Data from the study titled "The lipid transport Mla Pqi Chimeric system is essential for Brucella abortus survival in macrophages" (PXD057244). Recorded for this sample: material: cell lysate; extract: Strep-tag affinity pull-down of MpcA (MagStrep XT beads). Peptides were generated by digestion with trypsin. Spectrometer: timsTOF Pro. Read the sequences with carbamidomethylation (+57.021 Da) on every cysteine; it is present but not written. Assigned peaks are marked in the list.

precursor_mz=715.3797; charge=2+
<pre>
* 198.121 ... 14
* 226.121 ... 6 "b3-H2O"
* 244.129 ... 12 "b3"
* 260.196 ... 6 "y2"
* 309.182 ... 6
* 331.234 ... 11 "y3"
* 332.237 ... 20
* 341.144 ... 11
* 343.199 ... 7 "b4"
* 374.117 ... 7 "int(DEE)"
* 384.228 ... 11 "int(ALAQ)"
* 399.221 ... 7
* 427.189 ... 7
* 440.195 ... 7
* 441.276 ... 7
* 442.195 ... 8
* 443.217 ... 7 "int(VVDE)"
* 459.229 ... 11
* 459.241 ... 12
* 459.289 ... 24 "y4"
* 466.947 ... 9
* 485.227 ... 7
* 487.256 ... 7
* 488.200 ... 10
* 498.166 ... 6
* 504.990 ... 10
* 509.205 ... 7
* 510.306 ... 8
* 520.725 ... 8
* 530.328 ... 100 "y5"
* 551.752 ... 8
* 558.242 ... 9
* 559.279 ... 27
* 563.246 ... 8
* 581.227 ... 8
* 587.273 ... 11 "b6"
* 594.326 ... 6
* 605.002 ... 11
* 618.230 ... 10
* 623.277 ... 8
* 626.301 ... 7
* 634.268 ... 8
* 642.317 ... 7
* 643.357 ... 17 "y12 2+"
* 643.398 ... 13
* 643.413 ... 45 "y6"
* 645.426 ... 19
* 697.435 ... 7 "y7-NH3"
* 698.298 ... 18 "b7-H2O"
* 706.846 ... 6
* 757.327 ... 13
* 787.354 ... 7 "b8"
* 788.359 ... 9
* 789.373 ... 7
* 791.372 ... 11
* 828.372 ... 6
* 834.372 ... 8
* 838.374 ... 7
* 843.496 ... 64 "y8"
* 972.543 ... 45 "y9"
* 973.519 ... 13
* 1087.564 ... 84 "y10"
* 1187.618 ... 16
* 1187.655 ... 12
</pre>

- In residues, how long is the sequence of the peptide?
  It contains 14 residues.

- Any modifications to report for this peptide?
  The answer is no.

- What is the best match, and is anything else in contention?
  GSVVDEEALAQALK [0.99]

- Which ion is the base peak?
  m/z 530.328, ion y5, the last 5 residues (AQALK), charge 1+.

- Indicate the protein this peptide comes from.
  D-isomer specific 2-hydroxyacid dehydrogenase family protein (BruAb2_0251, Q579J7), residues 234 to 247.

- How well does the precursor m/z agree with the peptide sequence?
  Error in ppm: -0.8 (calculated m/z 715.3803).

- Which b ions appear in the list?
  b3, b4, b6 and b8.